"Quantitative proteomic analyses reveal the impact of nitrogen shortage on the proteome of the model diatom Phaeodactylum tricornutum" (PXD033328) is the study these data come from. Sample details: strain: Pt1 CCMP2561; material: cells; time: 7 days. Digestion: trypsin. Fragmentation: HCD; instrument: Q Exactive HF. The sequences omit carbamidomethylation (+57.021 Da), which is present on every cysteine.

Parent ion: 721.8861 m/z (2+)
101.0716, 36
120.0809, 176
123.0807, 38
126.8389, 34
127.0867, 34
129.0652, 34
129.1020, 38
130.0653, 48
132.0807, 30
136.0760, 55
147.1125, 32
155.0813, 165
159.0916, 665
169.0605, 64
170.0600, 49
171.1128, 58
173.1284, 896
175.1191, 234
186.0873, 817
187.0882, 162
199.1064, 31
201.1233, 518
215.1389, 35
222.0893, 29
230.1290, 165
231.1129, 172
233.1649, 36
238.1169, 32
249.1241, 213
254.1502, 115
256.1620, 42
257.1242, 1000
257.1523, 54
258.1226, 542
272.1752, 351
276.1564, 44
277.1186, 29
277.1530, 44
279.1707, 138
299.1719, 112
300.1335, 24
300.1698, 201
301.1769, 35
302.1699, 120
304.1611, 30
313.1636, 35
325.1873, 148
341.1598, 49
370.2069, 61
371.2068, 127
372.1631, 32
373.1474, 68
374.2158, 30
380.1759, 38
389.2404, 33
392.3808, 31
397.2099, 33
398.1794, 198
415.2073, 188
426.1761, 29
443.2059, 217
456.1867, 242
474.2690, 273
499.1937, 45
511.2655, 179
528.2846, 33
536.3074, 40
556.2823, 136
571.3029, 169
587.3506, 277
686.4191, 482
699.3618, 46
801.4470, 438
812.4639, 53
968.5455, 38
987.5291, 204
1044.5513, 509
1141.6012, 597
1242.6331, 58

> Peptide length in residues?
Length: 13 residues.

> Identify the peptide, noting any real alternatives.
1. SLTPGWDVLGLER (confident, 99%)

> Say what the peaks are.
127.09 internal PG-28 | 155.08 internal PG | 159.09 Imm-W | 171.11 internal LG | 173.13 a2 | 175.12 y1 | 199.11 internal TP | 201.12 b2 | 215.14 internal LT | 302.17 b3 | 304.16 y2 | 341.16 internal PGW | 456.19 internal PGWD | 474.27 y4 | 571.30 y10^2 | 587.35 y5 | 686.42 y6 | 801.45 y7 | 987.53 y8 | 1044.55 y9 | 1141.60 y10

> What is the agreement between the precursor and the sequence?
m/z (calc) = 721.8855; error = +0.8 ppm.